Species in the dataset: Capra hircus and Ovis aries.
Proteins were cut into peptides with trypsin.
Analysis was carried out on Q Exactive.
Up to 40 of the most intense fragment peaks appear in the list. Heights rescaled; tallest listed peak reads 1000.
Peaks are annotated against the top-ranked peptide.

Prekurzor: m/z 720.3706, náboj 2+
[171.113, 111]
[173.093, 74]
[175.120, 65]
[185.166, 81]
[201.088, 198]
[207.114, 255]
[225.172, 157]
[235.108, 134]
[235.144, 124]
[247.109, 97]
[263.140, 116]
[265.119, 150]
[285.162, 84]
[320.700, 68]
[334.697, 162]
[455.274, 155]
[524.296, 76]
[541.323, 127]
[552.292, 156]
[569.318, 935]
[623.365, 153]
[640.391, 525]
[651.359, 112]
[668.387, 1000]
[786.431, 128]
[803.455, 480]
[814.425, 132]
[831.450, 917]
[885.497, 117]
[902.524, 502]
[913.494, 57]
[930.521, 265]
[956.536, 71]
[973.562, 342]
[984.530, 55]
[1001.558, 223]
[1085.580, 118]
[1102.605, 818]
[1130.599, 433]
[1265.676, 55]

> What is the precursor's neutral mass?
Result 1438.727 Da; calc: (m/z − 1.00728) × 2.

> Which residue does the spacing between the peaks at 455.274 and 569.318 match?
Difference 114.044, in line with asparagine (N) (residue mass 114.043).

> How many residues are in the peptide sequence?
Residue count: 13.

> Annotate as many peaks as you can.
| m/z | ion |
|---|---|
| 455.27 | b4+ |
| 569.32 | b5+ |
| 668.39 | b6+ |
| 334.70 | b6++ |
| 831.45 | b7+ |
| 930.52 | b8+ |
| 1001.56 | b9+ |
| 1130.60 | b10+ |
| 552.29 | b5-NH3+ |
| 651.36 | b6-NH3+ |
| 814.43 | b7-NH3+ |
| 913.49 | b8-NH3+ |
| 984.53 | b9-NH3+ |
| 541.32 | a5+ |
| 640.39 | a6+ |
| 803.46 | a7+ |
| 902.52 | a8+ |
| 973.56 | a9+ |
| 1102.61 | a10+ |
| 171.11 | int(VA) |
| 173.09 | int(AE-CO) |
| 201.09 | int(AE) |
| 207.11 | int(YA-CO) |
| 235.11 | int(YA) |
| 235.14 | int(VY-CO) |
| 263.14 | int(VY) |

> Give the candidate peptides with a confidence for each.
- RIANNVYVAEYAG, 99%

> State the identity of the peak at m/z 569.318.
m/z 569.318 corresponds to b5+, i.e. the first 5 residues (RIANN), charge 1+.

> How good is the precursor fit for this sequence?
That is an error of +4.3 ppm, since the calculated m/z is 720.3675.

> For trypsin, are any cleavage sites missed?
The enzyme failed to cut after R1, giving a count of 1.